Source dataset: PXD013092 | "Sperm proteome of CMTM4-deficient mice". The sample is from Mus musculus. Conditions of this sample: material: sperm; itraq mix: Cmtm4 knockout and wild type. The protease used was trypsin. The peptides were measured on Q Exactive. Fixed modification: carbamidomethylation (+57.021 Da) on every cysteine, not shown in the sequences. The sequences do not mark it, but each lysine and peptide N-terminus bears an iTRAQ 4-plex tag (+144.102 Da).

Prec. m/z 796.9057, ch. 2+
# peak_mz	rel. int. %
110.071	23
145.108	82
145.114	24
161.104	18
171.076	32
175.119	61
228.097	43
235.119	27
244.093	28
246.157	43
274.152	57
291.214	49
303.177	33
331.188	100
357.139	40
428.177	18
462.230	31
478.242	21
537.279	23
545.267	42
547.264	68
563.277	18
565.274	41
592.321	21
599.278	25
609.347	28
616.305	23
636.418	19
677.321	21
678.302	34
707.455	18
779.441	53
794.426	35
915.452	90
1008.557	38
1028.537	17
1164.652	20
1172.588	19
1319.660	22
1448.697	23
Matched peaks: 175.12: y1+ +R, 303.18: y2+ +Q, 616.31: y5+ +PSE, 915.45: y8+ +PTT, 1028.54: y9+ +L, 1172.59: y11+ +GS, 1319.66: y12+ +F, 274.15: b1+ +E, 478.24: b3+ +FG, 565.27: b4+ +S, 599.28: y5-NH3+, 547.26: b4-H2O+, 246.16: a1+, 537.28: a4+, 145.11: intact tag
First choice: EFGSLPTTPSEQR
Est. probability: 0.99
Runners-up: n/a
Modified residues: only the fixed ones; Chemical formula: C66[13C]3H109N18[15N]O24; Mass error: +0.3 ppm; Backbone bonds with an ion: 8 of 12; Organism: Mus musculus; Measured neutral mass: 1591.797 Da; Residues whose order the peaks leave open: P6-T8, P9-E11